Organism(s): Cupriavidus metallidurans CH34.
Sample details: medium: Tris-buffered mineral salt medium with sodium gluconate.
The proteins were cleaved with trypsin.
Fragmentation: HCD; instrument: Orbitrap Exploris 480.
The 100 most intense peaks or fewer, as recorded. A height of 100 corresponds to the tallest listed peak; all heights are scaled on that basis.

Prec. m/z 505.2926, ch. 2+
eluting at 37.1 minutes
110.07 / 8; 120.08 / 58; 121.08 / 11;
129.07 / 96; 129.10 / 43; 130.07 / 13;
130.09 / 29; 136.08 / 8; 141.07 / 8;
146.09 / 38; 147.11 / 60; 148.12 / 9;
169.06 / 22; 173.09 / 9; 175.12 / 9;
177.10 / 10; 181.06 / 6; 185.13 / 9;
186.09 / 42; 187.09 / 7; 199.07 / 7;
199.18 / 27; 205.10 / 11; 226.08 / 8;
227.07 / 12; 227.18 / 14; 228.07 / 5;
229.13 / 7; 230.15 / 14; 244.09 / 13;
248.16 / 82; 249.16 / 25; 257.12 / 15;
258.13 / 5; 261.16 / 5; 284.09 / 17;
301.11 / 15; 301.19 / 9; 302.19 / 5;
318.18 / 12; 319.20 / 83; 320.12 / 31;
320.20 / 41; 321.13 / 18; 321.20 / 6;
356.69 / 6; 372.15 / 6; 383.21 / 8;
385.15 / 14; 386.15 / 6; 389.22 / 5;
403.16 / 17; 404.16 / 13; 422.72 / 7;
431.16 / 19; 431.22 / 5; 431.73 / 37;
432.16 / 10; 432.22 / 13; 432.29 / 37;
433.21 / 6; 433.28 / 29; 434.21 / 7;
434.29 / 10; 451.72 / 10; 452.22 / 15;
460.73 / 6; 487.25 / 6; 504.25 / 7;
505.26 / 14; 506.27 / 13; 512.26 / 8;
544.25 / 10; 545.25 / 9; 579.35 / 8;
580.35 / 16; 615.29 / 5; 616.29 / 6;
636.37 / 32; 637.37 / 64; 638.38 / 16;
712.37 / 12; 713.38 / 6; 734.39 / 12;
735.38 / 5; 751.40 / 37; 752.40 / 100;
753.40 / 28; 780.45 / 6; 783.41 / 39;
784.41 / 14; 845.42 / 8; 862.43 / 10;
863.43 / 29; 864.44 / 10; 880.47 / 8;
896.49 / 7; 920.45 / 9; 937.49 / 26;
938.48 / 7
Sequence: LLASLEHAR (confidence 0.90)
Molecular formula: C44H76N14O13
Theoretical neutral mass: 1008.5716 Da
Matched intensity: 9%
Backbone bonds with an ion: 6 of 8
Protein match: Transcriptional regulator, IclR family (Rmet_4142, Q1LFR7)
Protein's organism: Cupriavidus metallidurans
Fragment ions: 783.41 -> y7 | 199.18 -> a2 | 227.18 -> b2 | 784.41 -> y7 13C | 712.37 -> y6 | 175.12 -> y1 | 110.07 -> imm H | 383.21 -> y3 | 512.26 -> y4 | 229.13 -> y2-NH3 | 896.49 -> y8 | 356.69 -> y6++ | 713.38 -> y6 13C